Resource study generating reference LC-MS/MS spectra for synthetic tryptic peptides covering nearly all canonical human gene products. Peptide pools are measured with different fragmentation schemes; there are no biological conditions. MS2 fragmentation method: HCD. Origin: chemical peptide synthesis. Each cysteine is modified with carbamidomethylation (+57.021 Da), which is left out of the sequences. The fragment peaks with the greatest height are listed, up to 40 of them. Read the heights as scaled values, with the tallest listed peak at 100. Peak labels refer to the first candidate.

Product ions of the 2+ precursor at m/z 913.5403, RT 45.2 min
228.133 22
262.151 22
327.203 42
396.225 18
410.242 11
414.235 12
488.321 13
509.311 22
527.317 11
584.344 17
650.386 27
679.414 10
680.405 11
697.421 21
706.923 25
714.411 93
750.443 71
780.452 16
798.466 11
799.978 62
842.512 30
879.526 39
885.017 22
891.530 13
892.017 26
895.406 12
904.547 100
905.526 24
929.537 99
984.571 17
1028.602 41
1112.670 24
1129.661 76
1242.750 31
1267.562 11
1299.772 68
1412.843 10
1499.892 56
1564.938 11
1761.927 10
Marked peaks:
262.151	y2 +SR
488.321	y4 +LI
714.411	y6 +PE
842.512	y7 +K
929.537	y8 +S
1028.602	y9 +V
1129.661	y10 +T
1242.750	y11 +L
1299.772	y12 +G
650.386	y12^2
1412.843	y13 +L
706.923	y13^2
1499.892	y14 +S
750.443	y14^2
799.978	y15^2 +V
228.133	b2 +NL
327.203	b3 +V
414.235	b4 +S
527.317	b5 +L
584.344	b6 +G
697.421	b7 +L
798.466	b8 +T
984.571	b10 +VS
1112.670	b11 +K
1564.938	b15
396.225	b4-H2O
509.311	b5-H2O
679.414	b7-H2O
680.405	b7-NH3
780.452	b8-H2O
879.526	b9-H2O
904.547	precursor-H2O^2
Proposed peptide: NLVSLGLTVSKPELISR 0.99
Mods: none; Elemental formula: C81H144N22O25; Theoretical neutral mass: 1825.0673 Da; Precursor error: -0.7 ppm; Residues whose order the peaks leave open: N1-L2, P12-E13, S16-R17